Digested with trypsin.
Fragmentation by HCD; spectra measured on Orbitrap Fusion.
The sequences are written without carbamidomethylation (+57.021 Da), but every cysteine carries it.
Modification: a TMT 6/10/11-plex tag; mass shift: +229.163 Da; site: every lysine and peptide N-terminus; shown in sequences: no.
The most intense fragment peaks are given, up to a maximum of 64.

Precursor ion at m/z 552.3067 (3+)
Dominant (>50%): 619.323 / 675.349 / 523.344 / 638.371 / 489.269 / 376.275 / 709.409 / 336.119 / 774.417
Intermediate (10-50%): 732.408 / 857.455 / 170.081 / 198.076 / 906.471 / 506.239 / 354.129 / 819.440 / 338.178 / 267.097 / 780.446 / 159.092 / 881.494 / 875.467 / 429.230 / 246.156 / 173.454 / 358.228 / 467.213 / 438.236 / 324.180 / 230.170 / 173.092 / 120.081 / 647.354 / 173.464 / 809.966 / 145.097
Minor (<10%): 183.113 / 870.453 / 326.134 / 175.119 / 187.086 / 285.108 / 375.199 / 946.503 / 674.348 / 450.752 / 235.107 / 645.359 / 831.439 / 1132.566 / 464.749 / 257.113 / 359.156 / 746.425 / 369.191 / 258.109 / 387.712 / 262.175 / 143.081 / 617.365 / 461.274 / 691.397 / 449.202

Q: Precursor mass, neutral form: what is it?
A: It comes to 1653.898 Da, via (m/z − 1.00728) × 3.

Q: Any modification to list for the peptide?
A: No, there is none to report.

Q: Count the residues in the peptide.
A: Number of residues: 10.

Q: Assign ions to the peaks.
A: y1 (376.275) | y2 (523.344) | y2++ (262.175) | y3 (638.371) | y4 (709.409) | y5 (780.446) | y6 (881.494) | b1 (358.228) | b2 (489.269) | b3 (675.349) | b4 (774.417) | b5 (875.467) | b6 (946.503) | b8 (1132.566) | y4-H2O (691.397) | b5-H2O (857.455) | a2 (461.274) | a3 (647.354) | a4 (746.425) | int(AA) (143.081) | int(TA-CO) (145.097) | int(TA) (173.092) | int(AAD) (258.109) | int(TAAD) (359.156) | immonium F (120.081) | immonium W (159.092) | whole tag (230.170)

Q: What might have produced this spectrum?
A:
  QMWVTAADFK: 99%

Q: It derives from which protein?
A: Actin-related protein T2 (ACTRT2, Q8TDY3), residues 356 to 365.

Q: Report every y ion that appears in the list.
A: y1, y2, y3, y4, y5 and y6.